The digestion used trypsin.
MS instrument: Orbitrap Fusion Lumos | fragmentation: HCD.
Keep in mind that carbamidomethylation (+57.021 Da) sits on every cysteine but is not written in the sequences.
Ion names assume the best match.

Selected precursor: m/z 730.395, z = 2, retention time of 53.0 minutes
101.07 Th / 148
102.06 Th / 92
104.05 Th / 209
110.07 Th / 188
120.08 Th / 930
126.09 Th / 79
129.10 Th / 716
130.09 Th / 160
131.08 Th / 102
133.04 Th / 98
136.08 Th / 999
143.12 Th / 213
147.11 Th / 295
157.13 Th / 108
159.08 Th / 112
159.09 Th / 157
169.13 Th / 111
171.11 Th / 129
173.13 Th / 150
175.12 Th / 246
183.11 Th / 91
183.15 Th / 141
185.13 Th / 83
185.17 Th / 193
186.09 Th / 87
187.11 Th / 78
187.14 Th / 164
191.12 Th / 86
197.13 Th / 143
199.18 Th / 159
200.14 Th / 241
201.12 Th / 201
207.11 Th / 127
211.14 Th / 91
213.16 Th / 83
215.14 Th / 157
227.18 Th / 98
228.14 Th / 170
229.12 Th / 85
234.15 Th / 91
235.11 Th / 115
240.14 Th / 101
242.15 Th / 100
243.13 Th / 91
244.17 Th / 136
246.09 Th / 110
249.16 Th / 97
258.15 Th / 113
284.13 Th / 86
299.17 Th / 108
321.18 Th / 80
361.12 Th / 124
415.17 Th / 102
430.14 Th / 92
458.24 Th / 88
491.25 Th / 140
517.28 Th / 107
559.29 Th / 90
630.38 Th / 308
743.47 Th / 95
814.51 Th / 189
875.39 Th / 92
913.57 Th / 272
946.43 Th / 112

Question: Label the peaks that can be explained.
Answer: 147.11 [y1 +K]; 234.15 [y2 +S]; 321.18 [y3 +S]; 630.38 [y6 +PVI]; 743.47 [y7 +L]; 814.51 [y8 +A]; 913.57 [y9 +V]; 246.09 [b2 +MN]; 361.12 [b3 +D]; 129.10 [y1-H2O]; 130.09 [y1-NH3]; 430.14 [b4-H2O]; 104.05 [imm M]

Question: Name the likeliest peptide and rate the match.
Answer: MNDSVVALPVISSK
Assignment confidence: near certain, 99%
Probable second peptide in the scan: LSAQGIPMADYVASNDTPEGR (3+, m/z 731.35): 175.12 [y1]; 201.12 [b2]; 458.24 [y4]; 559.29 [y5]; 875.39 [y8]; 946.43 [y9]